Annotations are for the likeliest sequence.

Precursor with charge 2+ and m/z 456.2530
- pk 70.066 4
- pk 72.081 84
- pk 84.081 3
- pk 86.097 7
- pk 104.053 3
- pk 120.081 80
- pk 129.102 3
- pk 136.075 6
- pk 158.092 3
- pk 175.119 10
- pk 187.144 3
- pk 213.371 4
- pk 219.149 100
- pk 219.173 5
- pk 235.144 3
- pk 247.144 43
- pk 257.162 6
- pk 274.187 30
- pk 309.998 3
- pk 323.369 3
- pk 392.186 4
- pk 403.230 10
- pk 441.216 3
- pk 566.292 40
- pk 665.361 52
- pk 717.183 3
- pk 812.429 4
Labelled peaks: 219.149 = a2, 72.081 = imm(V), 120.081 = imm(F), 665.361 = y5, 247.144 = b2, 566.292 = y4, 274.187 = y2, 175.119 = y1, 403.230 = y3, 136.075 = imm(Y), 257.162 = y2-17, 812.429 = y6, 158.092 = y1-17
Ranking:
1. VFVYEVR, probability 0.99
Formula: C44H66N10O11; Precursor mass error: +0.2 ppm; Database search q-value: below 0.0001; Measured neutral mass: 910.491 Da

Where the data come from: Source species: Maribacter sp. MAR_2009_72. Sample conditions: strain: MAR_2009_72 (DSM 29384); material: cells; medium: HaHa_100V with 0.3 g/L casamino acids; treatment: galactose; dose: 2 g/L; time: harvest at OD600 0.25. Proteins were cut into peptides with trypsin. Instrument: Q Exactive HF (fragmentation by HCD).